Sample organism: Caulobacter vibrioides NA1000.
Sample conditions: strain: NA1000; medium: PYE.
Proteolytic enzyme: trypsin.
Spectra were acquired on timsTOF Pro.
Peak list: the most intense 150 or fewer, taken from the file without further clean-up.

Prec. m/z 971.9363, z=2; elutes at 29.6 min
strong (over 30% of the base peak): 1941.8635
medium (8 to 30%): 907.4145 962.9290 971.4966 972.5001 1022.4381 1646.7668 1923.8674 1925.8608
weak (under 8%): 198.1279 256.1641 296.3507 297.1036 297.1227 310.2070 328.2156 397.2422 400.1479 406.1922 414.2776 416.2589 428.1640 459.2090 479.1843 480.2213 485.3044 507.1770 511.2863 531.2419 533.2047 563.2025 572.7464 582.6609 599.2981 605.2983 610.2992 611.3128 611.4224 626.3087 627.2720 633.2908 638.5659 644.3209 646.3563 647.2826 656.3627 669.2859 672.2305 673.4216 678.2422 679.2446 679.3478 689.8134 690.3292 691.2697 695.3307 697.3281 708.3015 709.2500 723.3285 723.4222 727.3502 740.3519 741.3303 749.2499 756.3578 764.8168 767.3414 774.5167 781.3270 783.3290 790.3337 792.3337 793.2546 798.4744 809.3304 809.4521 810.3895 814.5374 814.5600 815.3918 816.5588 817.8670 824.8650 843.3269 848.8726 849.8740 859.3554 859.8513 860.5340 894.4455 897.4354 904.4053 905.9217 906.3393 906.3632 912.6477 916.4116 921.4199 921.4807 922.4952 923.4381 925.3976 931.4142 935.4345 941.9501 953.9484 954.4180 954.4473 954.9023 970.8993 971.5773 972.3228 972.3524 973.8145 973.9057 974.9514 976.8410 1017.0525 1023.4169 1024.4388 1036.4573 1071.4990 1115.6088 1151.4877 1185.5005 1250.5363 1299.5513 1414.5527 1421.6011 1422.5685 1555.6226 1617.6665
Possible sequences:
* ILTSNDNYDPDRIEYD: 0.99
Mods: none
Elemental formula: C83H123N21O33
Precursor mass error: -0.6 ppm
Cleavages seen: 9 of 15
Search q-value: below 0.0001
Source protein: Outer membrane protein assembly factor BamA (bamA, A0A0H3C9L0)
Location: 222-237
Precursor neutral mass: 1941.858 Da
Specificity: one end was not made by the enzyme
Stretches of unproven order: I1-T3, P10-D11, R12-E14, Y15-D16
Peak assignments:
297.1036,y2
310.2070,b3-H2O
328.2156,b3
397.2422,b4-H2O
406.1922,int. IEY
511.2863,b5-H2O
611.3128,int. PDRIE
626.3087,b6-H2O
644.3209,b6
695.3307,y5
740.3519,b7-H2O
741.3303,b7-NH3
764.8168,y12^2+
792.3337,y6-H2O
904.4053,b8-NH3
907.4145,y7
921.4199,b8
962.9290,prec-H2O^2+
1022.4381,y8
1036.4573,b9
1185.5005,y9
1299.5513,y10
1414.5527,y11
1646.7668,b14